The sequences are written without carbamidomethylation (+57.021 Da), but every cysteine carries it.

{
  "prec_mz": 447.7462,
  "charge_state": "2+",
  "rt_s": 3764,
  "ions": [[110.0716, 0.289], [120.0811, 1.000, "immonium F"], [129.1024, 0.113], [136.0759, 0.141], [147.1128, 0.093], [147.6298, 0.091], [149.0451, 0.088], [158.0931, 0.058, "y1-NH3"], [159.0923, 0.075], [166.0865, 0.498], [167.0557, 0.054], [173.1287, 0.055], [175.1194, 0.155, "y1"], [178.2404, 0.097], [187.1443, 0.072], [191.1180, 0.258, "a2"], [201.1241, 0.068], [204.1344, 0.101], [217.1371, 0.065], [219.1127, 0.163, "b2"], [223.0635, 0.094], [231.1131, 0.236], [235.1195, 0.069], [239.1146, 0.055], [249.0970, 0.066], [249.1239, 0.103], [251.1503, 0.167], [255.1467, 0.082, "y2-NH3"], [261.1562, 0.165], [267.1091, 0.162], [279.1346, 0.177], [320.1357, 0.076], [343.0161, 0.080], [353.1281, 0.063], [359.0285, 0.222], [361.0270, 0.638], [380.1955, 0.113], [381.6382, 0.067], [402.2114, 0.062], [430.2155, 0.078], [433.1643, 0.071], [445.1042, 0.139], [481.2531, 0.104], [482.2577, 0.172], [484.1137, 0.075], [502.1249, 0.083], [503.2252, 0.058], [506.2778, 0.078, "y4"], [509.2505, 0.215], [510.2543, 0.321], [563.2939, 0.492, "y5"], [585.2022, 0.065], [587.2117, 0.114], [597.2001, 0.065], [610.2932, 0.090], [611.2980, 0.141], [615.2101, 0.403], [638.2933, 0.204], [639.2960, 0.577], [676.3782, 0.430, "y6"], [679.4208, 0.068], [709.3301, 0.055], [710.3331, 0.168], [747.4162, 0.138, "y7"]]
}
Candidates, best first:
1. FALGFSPR - 99%
Modified residues: none
Intensity explained: 27%
Precursor neutral mass: 893.478 Da
Order taken from the database: F5-P7

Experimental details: Organism of origin: Moorella thermoacetica ATCC 39073. The digesting enzyme was trypsin. Note that the data were acquired on Orbitrap Fusion Lumos with HCD fragmentation.